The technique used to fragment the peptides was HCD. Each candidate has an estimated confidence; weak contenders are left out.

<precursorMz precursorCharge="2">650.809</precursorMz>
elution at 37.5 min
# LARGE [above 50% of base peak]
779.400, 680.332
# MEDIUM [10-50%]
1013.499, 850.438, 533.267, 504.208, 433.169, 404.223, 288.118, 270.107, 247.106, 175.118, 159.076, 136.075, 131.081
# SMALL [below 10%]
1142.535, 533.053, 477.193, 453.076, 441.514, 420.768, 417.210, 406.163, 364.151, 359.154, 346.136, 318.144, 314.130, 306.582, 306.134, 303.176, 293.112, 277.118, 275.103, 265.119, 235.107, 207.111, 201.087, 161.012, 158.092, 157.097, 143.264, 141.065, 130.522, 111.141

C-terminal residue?
Arginine (R).

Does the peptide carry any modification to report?
Nope.

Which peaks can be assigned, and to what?
175.118 (y_1 +R), 303.176 (y_3 +GA), 404.223 (y_4 +T), 533.267 (y_5 +E), 680.332 (y_6 +F), 779.400 (y_7 +V), 850.438 (y_8 +A), 1013.499 (y_9 +Y), 1142.535 (y_10 +E), 159.076 (b_2 +SA), 288.118 (b_3 +E), 158.092 (y_1-NH3), 417.210 (y_8-NH3^2+), 141.065 (b_2-H2O), 270.107 (b_3-H2O), 433.169 (b_4-H2O), 504.208 (b_5-H2O), 131.081 (a_2), 201.087 (internal AE), 207.111 (internal YA-CO), 235.107 (internal YA), 265.119 (internal EY-CO), 275.103 (internal EY-H2O), 277.118 (internal FE), 293.112 (internal EY), 346.136 (internal AEY-H2O), 359.154 (internal ETGA), 364.151 (internal AEY), 136.075 (imm Y)

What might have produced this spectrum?
SAEYAVFETGAR
Posterior probability: 99%

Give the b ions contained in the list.
b2 and b3.

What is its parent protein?
Isocitrate dehydrogenase [NAD] subunit beta, mitochondrial (IDH3B, O43837), residues 297 to 308.